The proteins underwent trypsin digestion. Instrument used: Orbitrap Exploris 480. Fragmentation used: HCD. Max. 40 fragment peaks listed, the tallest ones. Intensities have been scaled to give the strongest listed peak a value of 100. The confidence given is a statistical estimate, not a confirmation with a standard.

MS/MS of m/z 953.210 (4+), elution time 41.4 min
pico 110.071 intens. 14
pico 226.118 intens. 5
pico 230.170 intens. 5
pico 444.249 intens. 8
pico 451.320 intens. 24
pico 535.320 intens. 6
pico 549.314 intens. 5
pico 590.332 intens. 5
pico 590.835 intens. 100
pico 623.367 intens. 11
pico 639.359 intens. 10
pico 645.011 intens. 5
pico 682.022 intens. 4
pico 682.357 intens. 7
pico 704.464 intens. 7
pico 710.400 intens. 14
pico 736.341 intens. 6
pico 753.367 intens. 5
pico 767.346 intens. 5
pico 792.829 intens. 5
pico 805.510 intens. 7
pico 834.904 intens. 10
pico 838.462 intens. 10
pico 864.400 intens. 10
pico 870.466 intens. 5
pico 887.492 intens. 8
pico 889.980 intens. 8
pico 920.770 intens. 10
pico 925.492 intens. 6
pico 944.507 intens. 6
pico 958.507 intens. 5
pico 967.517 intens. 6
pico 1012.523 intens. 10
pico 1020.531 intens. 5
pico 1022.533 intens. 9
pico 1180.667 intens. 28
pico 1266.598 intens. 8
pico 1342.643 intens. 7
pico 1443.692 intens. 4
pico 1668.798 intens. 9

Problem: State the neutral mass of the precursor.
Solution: 3808.811 Da, which is the difference m/z − 1.00728 multiplied by 4.

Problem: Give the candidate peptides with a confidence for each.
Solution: (tmtpro)-ERPAEPLT(ph)PPPSYGHQPQTGSGESSGASGDK(tmtpro) (98%)

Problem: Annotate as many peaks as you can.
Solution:
immonium H	110.071
int QP	226.118
b5 2+	444.249
y1	451.320
b7 2+	549.314
b8-H3PO4 2+	590.835
y3	623.367
b9-H3PO4 2+	639.359
y4	710.400
y15 2+	834.904
y6	838.462
b5-NH3	870.466
b5	887.492
b14-H3PO4 2+	889.980
y7	925.492
b15-H3PO4 2+	958.507
b6-NH3	967.517
y8	1012.523
b16-H3PO4 2+	1022.533
b8-H3PO4	1180.667
y23 2+	1266.598
y12	1342.643
y13	1443.692
y15	1668.798

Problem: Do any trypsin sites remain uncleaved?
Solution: Zero missed sites.